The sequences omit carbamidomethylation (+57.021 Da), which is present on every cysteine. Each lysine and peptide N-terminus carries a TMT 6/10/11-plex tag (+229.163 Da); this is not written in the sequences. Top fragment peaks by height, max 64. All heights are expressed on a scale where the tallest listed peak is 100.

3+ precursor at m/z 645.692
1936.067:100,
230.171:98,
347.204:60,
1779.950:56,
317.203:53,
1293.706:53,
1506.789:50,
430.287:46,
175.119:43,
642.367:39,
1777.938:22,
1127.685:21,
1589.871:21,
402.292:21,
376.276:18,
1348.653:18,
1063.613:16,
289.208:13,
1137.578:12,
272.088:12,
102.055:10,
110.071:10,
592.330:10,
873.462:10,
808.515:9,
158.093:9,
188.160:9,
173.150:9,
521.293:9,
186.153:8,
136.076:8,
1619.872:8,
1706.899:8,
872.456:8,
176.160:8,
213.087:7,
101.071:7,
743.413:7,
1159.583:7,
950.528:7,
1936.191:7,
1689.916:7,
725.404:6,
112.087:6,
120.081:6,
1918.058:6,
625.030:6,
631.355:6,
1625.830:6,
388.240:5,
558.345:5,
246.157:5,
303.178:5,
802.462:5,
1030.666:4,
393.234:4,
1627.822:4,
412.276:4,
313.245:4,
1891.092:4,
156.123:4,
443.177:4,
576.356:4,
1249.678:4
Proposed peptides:
1. SLPDTELMKDTAR: almost certain
Backbone bonds with an ion: 9 of 12 | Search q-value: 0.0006 | Protein: Proliferation marker protein Ki-67 (MKI67, P46013) | Location: 969-981 | Neutral mass: 1934.054 Da
Peak annotations: 175.119 [y1], 246.157 [y2], 347.204 [y3], 950.528 [y6], 1063.613 [y7], 1293.706 [y9], 317.203 [b1], 430.287 [b2], 642.367 [b4], 743.413 [b5], 872.456 [b6], 1689.916 [b11], 158.093 [y1-NH3], 802.462 [y5-NH3], 412.276 [b2-H2O], 725.404 [b5-H2O], 289.208 [a1], 402.292 [a2], 443.177 [internal PDTE], 102.055 [imm E], 112.087 [imm R-NH3], 230.171 [tag ion]

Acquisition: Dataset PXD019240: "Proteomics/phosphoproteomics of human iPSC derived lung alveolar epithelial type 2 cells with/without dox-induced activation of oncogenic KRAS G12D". The sample derives from Homo sapiens. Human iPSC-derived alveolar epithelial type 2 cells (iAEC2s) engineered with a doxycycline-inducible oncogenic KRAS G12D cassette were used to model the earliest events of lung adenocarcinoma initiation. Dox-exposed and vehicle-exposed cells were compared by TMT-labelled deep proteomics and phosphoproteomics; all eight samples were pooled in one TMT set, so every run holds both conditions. Recorded for this sample: strain: iPSC line with NKX2-1 GFP and SFTPC tdTomato reporters; material: iPSC-derived alveolar epithelial type 2 cells; genotype: doxycycline-inducible KRAS G12D in AAVS1; extract: whole proteome; tmt mix: doxycycline vs vehicle. Proteins were subjected to digestion with trypsin. Acquisition instrument: Q Exactive HF-X. Fragment m/z values are singly charged equivalents where a charge could be assigned, and as recorded otherwise.